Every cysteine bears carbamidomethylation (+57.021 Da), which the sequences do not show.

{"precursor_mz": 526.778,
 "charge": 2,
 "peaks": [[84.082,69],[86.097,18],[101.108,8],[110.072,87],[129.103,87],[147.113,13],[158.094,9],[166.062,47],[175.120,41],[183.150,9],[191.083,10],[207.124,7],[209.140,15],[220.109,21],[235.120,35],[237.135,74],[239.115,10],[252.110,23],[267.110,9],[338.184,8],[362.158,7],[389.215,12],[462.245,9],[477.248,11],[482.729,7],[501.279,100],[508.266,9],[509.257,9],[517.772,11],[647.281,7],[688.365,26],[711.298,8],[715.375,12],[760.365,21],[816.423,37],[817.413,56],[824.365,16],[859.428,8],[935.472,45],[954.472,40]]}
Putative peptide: VHTVDPATGR - confident, 99%
Monoisotopic mass: 1051.5411 Da
Matched intensity: 44%
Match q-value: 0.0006
Species: Streptomyces rimosus
Precursor neutral mass: 1051.541 Da
Residues the ladder does not order: V4-D5, P6-G9
Annotated peaks: {"Imm-H": 110.07, "y1-17": 158.09, "y1": 175.12, "a2": 209.14, "b2": 237.14, "HT internal": 239.12, "b3": 338.18, "y9^2": 477.25, "y5": 501.28, "parent-18^2": 517.77, "y7": 715.38, "y8": 816.42, "y9-18": 935.47}

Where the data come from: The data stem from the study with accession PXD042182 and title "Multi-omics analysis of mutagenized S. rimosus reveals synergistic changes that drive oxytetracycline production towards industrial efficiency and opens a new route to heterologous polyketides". Species sampled: Streptomyces rimosus subsp. rimosus. The digesting enzyme was trypsin. Run on Q Exactive HF. The software merged each recognised isotope cluster into one peak at charge 1.